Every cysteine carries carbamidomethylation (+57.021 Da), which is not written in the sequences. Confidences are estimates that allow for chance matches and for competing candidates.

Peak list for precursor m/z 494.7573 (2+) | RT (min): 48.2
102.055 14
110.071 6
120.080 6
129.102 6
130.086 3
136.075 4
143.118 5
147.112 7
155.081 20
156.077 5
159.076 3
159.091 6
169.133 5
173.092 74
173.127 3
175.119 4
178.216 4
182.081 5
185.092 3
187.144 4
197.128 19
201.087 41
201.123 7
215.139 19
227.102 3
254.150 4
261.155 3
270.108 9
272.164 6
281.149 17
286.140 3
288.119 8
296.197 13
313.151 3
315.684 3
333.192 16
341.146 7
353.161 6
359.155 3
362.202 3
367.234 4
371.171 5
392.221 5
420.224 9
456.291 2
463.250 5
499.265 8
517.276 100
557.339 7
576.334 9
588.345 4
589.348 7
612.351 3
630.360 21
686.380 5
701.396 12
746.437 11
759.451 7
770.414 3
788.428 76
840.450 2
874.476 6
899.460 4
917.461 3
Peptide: AESALPSWK
Est. probability: 0.99
Next best: -
Elemental formula: C45H69N11O14
Monoisotopic mass: 987.5025 Da
Precursor mass error: -2.5 ppm
Cleavages seen: 8 of 8
Source protein: Rab effector MyRIP (MYRIP, Q8NFW9)
Position in protein: 326-334
Residues whose order the peaks leave open: none
Annotation:
mz,ion
147.112,y1
333.192,y2
420.224,y3
517.276,y4
630.360,y5
315.684,y5++
701.396,y6
788.428,y7
917.461,y8
201.087,b2
288.119,b3
359.155,b4
129.102,y1-H2O
130.086,y1-NH3
499.265,y4-H2O
612.351,y5-H2O
770.414,y7-H2O
899.460,y8-H2O
270.108,b3-H2O
341.146,b4-H2O
173.092,a2
159.076,int SA
185.092,int PS
353.161,int PSW-H2O
371.171,int PSW
102.055,Imm-E
159.091,Imm-W

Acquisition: The biological source of the sample is Homo sapiens. Conditions of this sample: material: retinal pigment epithelium, organelle-enriched fraction; clinical group: no AMD (Minnesota Grading System stage 1). Protein cleavage by trypsin. Spectrometer: Orbitrap Fusion Lumos.